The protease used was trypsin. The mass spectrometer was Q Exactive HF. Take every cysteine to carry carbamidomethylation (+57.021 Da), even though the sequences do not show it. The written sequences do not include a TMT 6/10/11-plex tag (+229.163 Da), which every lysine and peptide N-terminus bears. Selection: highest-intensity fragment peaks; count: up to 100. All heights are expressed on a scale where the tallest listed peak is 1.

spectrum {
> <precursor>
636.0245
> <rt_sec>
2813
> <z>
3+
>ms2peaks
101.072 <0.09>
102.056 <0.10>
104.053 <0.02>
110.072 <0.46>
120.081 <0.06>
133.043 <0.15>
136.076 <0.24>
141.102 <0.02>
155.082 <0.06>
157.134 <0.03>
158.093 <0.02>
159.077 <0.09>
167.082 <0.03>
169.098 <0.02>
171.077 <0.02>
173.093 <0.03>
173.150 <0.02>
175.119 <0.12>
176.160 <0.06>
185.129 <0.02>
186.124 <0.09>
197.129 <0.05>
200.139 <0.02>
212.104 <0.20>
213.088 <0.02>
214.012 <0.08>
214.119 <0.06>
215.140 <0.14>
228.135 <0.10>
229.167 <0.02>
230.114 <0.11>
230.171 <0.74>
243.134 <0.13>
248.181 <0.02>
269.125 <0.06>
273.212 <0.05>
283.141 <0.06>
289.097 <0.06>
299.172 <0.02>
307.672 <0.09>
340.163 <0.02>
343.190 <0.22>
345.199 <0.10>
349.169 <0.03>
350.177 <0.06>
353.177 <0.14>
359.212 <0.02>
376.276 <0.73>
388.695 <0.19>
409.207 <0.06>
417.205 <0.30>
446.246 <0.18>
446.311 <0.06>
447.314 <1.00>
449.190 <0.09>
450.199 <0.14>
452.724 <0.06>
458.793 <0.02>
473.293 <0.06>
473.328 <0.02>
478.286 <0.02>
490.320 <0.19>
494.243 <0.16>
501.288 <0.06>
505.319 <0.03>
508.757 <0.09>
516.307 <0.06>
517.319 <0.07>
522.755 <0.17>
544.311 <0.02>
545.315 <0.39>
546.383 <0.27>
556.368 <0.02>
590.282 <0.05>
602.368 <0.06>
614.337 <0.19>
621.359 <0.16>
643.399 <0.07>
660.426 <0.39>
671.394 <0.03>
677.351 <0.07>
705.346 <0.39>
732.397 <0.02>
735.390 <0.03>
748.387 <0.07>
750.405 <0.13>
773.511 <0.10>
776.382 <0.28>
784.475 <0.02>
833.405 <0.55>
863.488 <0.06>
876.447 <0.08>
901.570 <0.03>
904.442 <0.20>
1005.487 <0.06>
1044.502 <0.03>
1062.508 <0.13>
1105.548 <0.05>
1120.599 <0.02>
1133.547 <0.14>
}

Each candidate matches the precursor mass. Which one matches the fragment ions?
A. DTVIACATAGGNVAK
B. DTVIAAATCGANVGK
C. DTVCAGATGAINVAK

Option C: DTVCAGATGAINVAK. Match counts for b and y ions: 7 for A, 4 for B and 16 for C.

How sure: 99%
Ion assignments: 376.276: y1 | 447.314: y2 | 546.383: y3 | 660.426: y4 | 773.511: y5 | 901.570: y7 | 345.199: b1 | 446.246: b2 | 545.315: b3 | 705.346: b4 | 776.382: b5 | 833.405: b6 | 904.442: b7 | 1005.487: b8 | 1062.508: b9 | 1133.547: b10 | 643.399: y4-17 | 1044.502: b9-18 | 517.319: a3 | 677.351: a4 | 748.387: a5 | 876.447: a7 | 1105.548: a10 | 155.082: internal AT-18 | 157.134: internal AI-28 | 159.077: internal TG | 173.093: internal AT | 185.129: internal AI | 186.124: internal NV-28 | 200.139: internal IN-28 | 212.104: internal GAT-18 | 214.119: internal NV | 228.135: internal IN | 230.114: internal GAT | 289.097: internal CAG | 299.172: internal AIN | 133.043: Imm-C(cam) | 230.171: cleaved tag